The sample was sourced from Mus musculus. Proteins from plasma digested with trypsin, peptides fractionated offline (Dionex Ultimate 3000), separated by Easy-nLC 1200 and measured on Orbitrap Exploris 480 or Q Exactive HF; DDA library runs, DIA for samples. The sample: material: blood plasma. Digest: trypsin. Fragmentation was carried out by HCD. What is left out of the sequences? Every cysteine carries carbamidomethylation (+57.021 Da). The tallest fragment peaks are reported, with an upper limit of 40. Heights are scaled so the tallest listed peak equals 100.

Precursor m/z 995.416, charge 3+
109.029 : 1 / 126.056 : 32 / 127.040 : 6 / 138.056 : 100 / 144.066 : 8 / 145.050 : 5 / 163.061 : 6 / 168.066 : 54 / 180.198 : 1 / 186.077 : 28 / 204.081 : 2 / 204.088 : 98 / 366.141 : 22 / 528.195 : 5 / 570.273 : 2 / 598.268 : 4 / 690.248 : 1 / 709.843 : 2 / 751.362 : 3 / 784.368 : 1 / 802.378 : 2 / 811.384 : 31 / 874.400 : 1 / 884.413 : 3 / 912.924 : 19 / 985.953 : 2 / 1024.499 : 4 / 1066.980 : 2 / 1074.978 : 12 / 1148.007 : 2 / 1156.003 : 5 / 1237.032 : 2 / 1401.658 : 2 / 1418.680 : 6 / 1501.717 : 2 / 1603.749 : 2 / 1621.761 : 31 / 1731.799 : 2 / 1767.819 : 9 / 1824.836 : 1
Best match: unassigned